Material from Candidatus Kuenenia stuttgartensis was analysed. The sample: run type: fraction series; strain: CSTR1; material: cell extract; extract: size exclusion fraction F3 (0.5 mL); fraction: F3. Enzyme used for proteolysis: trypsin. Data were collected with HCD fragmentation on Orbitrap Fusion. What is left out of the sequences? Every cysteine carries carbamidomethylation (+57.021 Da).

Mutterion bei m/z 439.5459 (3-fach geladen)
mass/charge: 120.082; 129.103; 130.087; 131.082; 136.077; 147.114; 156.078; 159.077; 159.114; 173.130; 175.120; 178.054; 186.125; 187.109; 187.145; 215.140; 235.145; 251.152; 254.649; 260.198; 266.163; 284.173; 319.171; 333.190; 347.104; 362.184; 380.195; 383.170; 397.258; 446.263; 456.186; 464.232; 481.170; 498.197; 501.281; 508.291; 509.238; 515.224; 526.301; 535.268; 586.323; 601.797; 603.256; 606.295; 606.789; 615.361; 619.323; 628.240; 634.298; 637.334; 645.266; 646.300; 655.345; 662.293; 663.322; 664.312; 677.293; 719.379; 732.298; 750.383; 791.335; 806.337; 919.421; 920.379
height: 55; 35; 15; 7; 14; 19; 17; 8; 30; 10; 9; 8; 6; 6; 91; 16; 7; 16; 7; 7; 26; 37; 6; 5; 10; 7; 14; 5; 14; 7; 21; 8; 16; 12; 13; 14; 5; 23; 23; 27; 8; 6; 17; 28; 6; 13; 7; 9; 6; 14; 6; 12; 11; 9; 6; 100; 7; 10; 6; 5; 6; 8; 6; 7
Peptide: NERDFEEIHK (prob. 0.99)
Modified residues: none | Calculated mass: 1315.6157 Da | Mass error: +0.1 ppm | Intensity explained: 39% | Backbone bonds with an ion: 7 of 9 | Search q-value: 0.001 | Neutral mass: 1315.616 Da | Specificity: one end was not made by the enzyme | Residues the ladder does not order: E2-D4
Fragment annotation: immonium F at 120.082; y1-H2O at 129.103; y1-NH3 at 130.087; y1 at 147.114; y4-H2O^2 at 254.649; y2-H2O at 266.163; y2 at 284.173; y5-H2O^2 at 319.171; int EIH-H2O at 362.184; int EIH at 380.195; b3-NH3 at 383.170; y3 at 397.258; b4-NH3 at 498.197; y4-H2O at 508.291; int EEIH at 509.238; b4 at 515.224; y4 at 526.301; y9^2 at 601.797; a5 at 634.298; y5-H2O at 637.334; b5-NH3 at 645.266; y5 at 655.345; b5 at 662.293; b6 at 791.335; b7 at 920.379